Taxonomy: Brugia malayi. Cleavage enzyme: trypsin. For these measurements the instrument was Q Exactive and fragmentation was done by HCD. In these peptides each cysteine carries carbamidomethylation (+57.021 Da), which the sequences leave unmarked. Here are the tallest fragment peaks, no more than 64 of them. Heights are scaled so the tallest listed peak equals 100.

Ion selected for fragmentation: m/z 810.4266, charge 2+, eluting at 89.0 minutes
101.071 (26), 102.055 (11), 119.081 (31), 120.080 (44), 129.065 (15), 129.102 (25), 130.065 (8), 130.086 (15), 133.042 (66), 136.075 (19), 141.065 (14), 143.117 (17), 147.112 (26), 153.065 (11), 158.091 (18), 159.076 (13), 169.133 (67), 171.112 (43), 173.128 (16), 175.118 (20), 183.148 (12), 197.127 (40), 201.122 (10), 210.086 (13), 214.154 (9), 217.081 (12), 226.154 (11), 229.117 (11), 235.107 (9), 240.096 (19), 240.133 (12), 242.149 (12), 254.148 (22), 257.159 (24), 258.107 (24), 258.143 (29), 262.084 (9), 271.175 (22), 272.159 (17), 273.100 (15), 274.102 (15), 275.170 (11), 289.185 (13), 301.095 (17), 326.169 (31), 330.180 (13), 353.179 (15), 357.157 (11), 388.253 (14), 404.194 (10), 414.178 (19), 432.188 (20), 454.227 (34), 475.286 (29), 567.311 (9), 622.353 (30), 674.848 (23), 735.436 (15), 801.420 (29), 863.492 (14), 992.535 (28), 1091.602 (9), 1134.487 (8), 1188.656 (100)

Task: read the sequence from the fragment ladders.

A precursor at m/z 810.4266 with charge 2+ means a neutral mass of 1618.839 Da.

y series read C-terminus first; origin at water plus a proton (19.018):
y1 147.112: +128.094 = K
y2 275.170: +128.058 = Q
y3 388.253: +113.083 = L/I
y4 475.286: +87.033 = S
y5 622.353: +147.067 = F
y6 735.436: +113.083 = L/I
y7 863.492: +128.056 = Q
y8 992.535: +129.043 = E
y9 1091.602: +99.067 = V
y10 1188.656: +97.054 = P
The whole peptide (MH+) lies 431.19 above the last y ion, matching an unresolved gap

Series: b; read from: N-terminus; start: a proton (1.007):
b2 171.112: +170.105 = a gap that could be A + V, or G + L/I
b3 272.159: +101.047 = T
b4 432.188: +160.029 = C(+57.02)

The steps fix <gap 170.105>TCPVEQLFSLQK, where a mass stands for residues that they leave open. L is written for L/I.

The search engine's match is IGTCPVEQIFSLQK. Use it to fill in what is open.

170.105 = IG (calculated 170.106)
Calculated mass 1618.839 Da; observed 1618.839 Da.

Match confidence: high
Assigned peaks: imm(Q) at 101.071, imm(E) at 102.055, imm(F) at 120.080, y1-H2O at 129.102, y1-NH3 at 130.086, imm(C(cam)) at 133.042, internal GT-H2O at 141.065, a2 at 143.117, y1 at 147.112, internal GT at 159.076, internal PV-CO at 169.133, b2 at 171.112, internal SL-CO at 173.128, internal PV at 197.127, internal SL at 201.122, internal QI-CO at 214.154, internal VE at 229.117, internal FS at 235.107, internal EQ-H2O at 240.096, internal QI at 242.149, b3-H2O at 254.148, y2-H2O at 257.159, internal EQ at 258.107, y2-NH3 at 258.143, internal TC at 262.084, b3 at 272.159, y2 at 275.170, internal PVE at 326.169, internal CPV at 357.157, y3 at 388.253, a4 at 404.194, b4-H2O at 414.178, b4 at 432.188, internal PVEQ at 454.227, y4 at 475.286, internal PVEQI at 567.311, y5 at 622.353, y11^2 at 674.848, y6 at 735.436, precursor-H2O^2 at 801.420, y7 at 863.492, y8 at 992.535, y9 at 1091.602, y10 at 1188.656